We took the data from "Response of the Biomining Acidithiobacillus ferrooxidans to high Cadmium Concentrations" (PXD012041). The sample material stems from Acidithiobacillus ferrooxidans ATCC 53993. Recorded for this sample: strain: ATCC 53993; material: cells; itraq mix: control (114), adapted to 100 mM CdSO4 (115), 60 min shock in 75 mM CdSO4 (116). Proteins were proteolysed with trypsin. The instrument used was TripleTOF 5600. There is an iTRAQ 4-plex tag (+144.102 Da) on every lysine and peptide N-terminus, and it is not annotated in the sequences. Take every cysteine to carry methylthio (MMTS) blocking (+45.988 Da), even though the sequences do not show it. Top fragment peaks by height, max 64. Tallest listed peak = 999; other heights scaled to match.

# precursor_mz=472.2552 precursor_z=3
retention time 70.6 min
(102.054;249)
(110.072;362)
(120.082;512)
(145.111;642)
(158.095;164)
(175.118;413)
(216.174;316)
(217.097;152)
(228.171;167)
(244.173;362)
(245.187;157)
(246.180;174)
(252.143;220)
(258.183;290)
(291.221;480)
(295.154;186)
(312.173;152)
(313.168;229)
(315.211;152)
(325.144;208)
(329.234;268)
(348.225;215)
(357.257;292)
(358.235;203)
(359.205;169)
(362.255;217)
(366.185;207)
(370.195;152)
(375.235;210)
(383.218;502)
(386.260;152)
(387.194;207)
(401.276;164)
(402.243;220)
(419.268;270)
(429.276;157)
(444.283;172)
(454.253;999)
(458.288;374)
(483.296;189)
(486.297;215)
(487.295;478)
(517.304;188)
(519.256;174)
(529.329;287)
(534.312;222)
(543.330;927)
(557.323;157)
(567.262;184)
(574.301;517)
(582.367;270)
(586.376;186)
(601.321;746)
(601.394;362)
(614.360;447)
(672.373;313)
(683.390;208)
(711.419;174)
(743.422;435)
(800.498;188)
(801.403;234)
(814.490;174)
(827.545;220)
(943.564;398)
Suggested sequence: VIEGAEAFAAHR [99%]
PTMs: only the fixed ones
Molecular formula: C60[13C]3H99N18[15N]O18
Theoretical neutral mass: 1413.7486 Da
Error: -3.4 ppm
Matched intensity: 39%
Source protein: FprA family A-type flavoprotein (DN052_14570, A0A2W1K0I8)
Taxon: Acidithiobacillus ferrooxidans
Fragment assignments: y4 454.253, b4 543.330, y5 601.321, intact tag 145.111, Imm-F 120.082, y3 383.218, b5 614.360, y1 175.118, Imm-H 110.072, b2 357.257, Imm-E 102.054, y7 801.403, b3 486.297, y3-NH3 366.185, y2-NH3 295.154, y1-NH3 158.095, y2 312.173